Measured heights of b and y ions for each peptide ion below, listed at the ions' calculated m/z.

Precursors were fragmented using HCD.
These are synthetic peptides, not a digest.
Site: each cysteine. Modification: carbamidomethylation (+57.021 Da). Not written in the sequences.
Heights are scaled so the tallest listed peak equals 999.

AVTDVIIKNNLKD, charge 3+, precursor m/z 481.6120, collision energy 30
134.045 179 y1
171.113 679 b2
262.140 314 y2
479.290 154 y8^2
528.824 353 y9^2
586.338 262 y10^2
603.310 156 y5
636.862 999 y11^2
686.396 110 y12^2
731.405 321 y6
844.489 480 y7
957.573 266 y8
1056.641 38 y9

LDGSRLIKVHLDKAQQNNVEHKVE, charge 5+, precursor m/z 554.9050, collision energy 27
148.060 999 y1
229.118 178 b2
247.129 90 y2
256.645 111 y4^2
321.166 54 y5^2
370.701 61 y6^2
375.224 151 y3
427.722 29 y7^2
484.743 26 y8^2
491.806 66 b9^2
492.628 35 b13^3
512.283 349 y4
513.590 34 y13^3
560.335 155 b10^2
596.971 213 y15^3
629.994 78 y16^3
639.694 90 b17^3
641.325 377 y5
642.357 131 b6
648.321 52 y11^2
672.692 167 y17^3
674.391 69 b12^2
677.708 491 b18^3
710.731 126 b19^3
755.441 50 b7
826.424 77 y14^2
883.536 51 b8

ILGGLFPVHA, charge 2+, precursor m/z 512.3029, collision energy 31
227.114 478 y2
227.175 254 b2
423.235 507 y4
570.303 254 y5
797.430 999 y8
910.515 210 y9

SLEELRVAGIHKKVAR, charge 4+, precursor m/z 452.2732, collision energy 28
175.119 5 y1
201.123 69 b2
237.163 1 y4^2
246.156 1 y2
301.211 11 y5^2
303.531 1 y8^3
327.210 1 y9^3
330.166 4 b3
345.224 9 y3
360.233 1 y10^3
364.701 1 b6^2
369.740 19 y6^2
412.267 6 y11^3
426.282 2 y7^2
449.961 57 y12^3
454.793 8 y8^2
473.319 28 y4
490.312 8 y9^2
492.976 97 y13^3
535.990 999 y14^3
539.846 6 y10^2
572.293 2 b5
573.684 82 y15^3
601.414 17 y5
617.896 1 y11^2
674.438 1 y12^2
728.394 1 b6
738.473 2 y6
738.960 1 y13^2
1068.605 1 b10

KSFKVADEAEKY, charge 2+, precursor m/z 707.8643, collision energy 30
182.081 117 y1
216.134 77 b2
310.176 784 y2
363.203 115 b3
439.219 110 y3
488.759 52 b9^2
491.298 277 b4
510.256 89 y4
526.767 33 y9^2
553.280 98 b10^2
590.366 193 b5
600.301 85 y10^2
617.327 615 b11^2
639.298 151 y5
643.817 207 y11^2
661.403 123 b6
754.325 96 y6
776.430 241 b7
825.362 328 y7
905.473 173 b8
924.431 293 y8
976.510 337 b9
1052.526 163 y9
1105.552 999 b10
1199.594 125 y10
1286.626 159 y11

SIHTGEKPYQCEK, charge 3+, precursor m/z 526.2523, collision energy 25
147.113 44 y1
201.123 111 b2
276.155 10 y2
282.626 4 y4^2
338.182 272 b3
377.198 32 b7^2
412.684 469 y6^2
425.725 22 b8^2
436.186 21 y3
439.230 89 b4
476.731 40 y7^2
496.251 15 b5
507.256 22 b9^2
541.253 10 y8^2
564.245 48 y4
569.763 305 y9^2
571.285 6 b10^2
620.287 994 y10^2
625.294 122 b6
651.301 12 b11^2
688.817 999 y11^2
715.822 81 b12^2
727.308 62 y5
753.389 103 b7
824.361 229 y6
952.456 7 y7
1138.520 16 y9

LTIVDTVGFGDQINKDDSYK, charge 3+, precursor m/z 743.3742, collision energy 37
147.113 420 y1
215.139 999 b2
310.176 222 y2
328.223 41 b3
397.208 455 y3
427.292 32 b4
491.746 17 y8^2
512.235 320 y4
555.775 45 y9^2
613.288 52 y10^2
627.262 301 y5
641.799 173 y11^2
715.333 188 y12^2
743.844 475 y13^2
755.357 281 y6
793.378 174 y14^2
843.902 102 y15^2
869.400 612 y7
901.416 110 y16^2
950.950 64 y17^2
982.484 279 y8
1007.492 25 y18^2
1110.543 176 y9
1225.570 121 y10
1282.591 468 y11
1429.659 130 y12
1486.681 427 y13
1585.749 46 y14
1801.824 18 y16

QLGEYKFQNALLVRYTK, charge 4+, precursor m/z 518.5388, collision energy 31
147.113 217 y1
242.150 126 b2
248.160 50 y2
284.166 6 y4^2
299.171 74 b3
333.700 63 y5^2
390.242 241 y6^2
428.214 16 b4
433.724 17 b7^2
446.784 295 y7^2
451.594 67 y11^3
482.303 212 y8^2
494.293 281 y12^3
497.753 7 b8^2
539.324 349 y9^2
548.647 790 y13^3
567.325 156 y4
590.293 57 b10^2
591.661 34 y14^3
603.354 236 y10^2
610.668 999 y15^3
642.348 108 b16^3
648.363 132 y16^3
666.393 375 y5
676.888 537 y11^2
703.377 17 b12^2
740.935 143 y12^2
779.477 486 y6
822.467 97 y13^2
866.441 32 b7
892.561 195 y7
915.499 28 y15^2
963.599 53 y8
1077.641 50 y9

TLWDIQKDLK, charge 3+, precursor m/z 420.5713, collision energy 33
147.113 649 y1
215.139 285 b2
260.197 999 y2
372.734 53 y6^2
375.224 218 y3
430.248 54 y7^2
503.319 279 y4
516.245 37 b4
523.287 99 y8^2
579.830 46 y9^2
631.377 291 y5
744.461 421 y6
859.488 655 y7
1045.568 48 y8

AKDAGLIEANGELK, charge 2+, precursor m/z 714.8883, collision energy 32
147.113 410 y1
200.139 835 b2
260.197 581 y2
315.166 722 b3
386.203 277 b4
389.239 61 y3
443.225 120 b5
446.261 295 y4
520.772 17 b11^2
556.309 385 b6
560.304 400 y5
585.293 16 b12^2
631.341 613 y6
669.393 241 b7
679.370 341 y13^2
760.384 885 y7
798.436 86 b8
869.473 50 b9
873.468 939 y8
983.516 24 b10
986.552 264 y9
1040.537 28 b11
1043.573 787 y10
1114.610 524 y11
1169.580 119 b12
1229.637 999 y12
1282.664 39 b13

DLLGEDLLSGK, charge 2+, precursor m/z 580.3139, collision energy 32
147.113 175 y1
204.134 105 y2
229.118 890 b2
291.166 253 y3
342.202 89 b3
404.250 113 y4
466.258 62 y9^2
517.334 101 y5
528.266 75 b5
632.361 132 y6
761.404 155 y7
818.425 999 y8
931.509 617 y9

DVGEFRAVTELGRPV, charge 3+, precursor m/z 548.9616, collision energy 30
118.086 10 y1
215.103 114 b2
215.139 59 y2
271.176 7 y5^2
272.124 18 b3
352.672 3 b6^2
371.240 4 y3
386.222 6 y7^2
388.190 3 b7^2
401.167 5 b4
428.262 97 y4
541.346 82 y5
549.325 121 y10^2
622.859 159 y11^2
670.388 39 y6
687.380 43 y12^2
704.336 5 b6
715.891 999 y13^2
764.399 3 b14^2
765.425 5 y14^2
771.436 70 y7
775.373 26 b7
870.504 3 y8
874.442 22 b8
941.541 8 y9
975.489 6 b9
1104.532 18 b10

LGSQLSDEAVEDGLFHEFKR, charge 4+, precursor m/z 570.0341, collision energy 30
171.113 81 b2
175.119 95 y1
258.145 20 b3
303.214 21 y2
345.191 8 y8^3
358.696 41 y5^2
386.203 138 b4
432.230 97 y6^2
450.282 58 y3
459.570 70 y11^3
483.249 23 y12^3
488.772 24 y7^2
499.287 109 b5
517.283 366 y8^2
574.796 476 y9^2
579.325 108 y4
586.320 33 b6
631.311 108 y16^3
639.317 999 y10^2
688.852 593 y11^2
701.346 122 b7
716.384 153 y5
724.370 290 y12^2
788.891 84 y13^2
830.389 128 b8
846.405 80 y14^2
863.452 98 y6
889.921 54 y15^2
901.426 133 b9
946.463 24 y16^2
1000.495 12 b10
1033.558 29 y8
1148.585 31 y9
1277.627 17 y10